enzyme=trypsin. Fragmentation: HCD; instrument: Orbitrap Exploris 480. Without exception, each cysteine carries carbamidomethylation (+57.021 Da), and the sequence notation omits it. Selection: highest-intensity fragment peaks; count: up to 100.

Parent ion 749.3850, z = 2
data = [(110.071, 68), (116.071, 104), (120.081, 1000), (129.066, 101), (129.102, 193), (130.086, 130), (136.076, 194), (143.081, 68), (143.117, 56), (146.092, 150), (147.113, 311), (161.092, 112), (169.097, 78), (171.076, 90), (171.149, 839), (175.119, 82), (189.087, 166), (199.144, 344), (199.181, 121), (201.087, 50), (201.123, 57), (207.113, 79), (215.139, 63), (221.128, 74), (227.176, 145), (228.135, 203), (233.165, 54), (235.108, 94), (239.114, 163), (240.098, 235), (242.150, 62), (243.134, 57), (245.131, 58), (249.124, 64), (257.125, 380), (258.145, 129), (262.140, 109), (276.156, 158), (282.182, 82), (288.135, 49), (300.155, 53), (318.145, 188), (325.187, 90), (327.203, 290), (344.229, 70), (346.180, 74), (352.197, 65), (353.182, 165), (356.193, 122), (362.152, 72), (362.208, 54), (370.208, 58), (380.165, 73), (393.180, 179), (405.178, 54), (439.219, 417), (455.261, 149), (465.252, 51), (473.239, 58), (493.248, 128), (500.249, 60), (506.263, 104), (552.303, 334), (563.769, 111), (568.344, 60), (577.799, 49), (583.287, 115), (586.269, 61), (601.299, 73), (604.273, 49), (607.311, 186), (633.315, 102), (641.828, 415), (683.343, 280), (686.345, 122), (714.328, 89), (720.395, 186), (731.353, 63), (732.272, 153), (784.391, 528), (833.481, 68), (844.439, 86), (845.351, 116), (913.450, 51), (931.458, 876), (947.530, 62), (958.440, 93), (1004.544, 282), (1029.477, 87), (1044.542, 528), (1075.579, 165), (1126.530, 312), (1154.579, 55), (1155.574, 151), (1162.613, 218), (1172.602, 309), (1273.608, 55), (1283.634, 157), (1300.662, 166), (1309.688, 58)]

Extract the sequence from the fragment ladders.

Precursor neutral mass is 1496.755 Da (m/z 749.3850, charge state 2+).

y series from the C-terminal end, starting value H2O + H+ (19.018):
y1 147.113: +128.095 = K
y2 262.140: +115.027 = D
y3 393.180: +131.040 = M
y4 506.263: +113.083 = L/I
y5 607.311: +101.048 = T
y6 720.395: +113.084 = L/I
y7 833.481: +113.086 = L/I
y8 947.530: +114.049 = N
y9 1004.544: +57.014 = G
y10 1075.579: +71.035 = A
y11 1162.613: +87.034 = S
y12 1309.688: +147.075 = F
Remainder from the last y ion to MH+: 188.07 = a mass that would fit G + M, or S + T

That gives [188.07 Da]FSAGNLLTLMDK; these steps do not settle the rest. Mass does not tell L from I, so L stands for either.

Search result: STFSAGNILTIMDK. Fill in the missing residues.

Gap 188.07 -> ST (188.080)
Total: 1496.754 Da calculated, 1496.755 Da from the precursor.

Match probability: 99%
Ion assignments:
120.081 → Imm-F
129.102 → y1-18
130.086 → y1-17
147.113 → y1
161.092 → a2
171.076 → b2-18
189.087 → b2
262.140 → y2
318.145 → b3-18
346.180 → internal TIM
356.193 → internal AGNI
393.180 → y3
405.178 → b4-18
506.263 → y4
607.311 → y5
720.395 → y6
833.481 → y7
947.530 → y8
1004.544 → y9
1075.579 → y10
1162.613 → y11
1309.688 → y12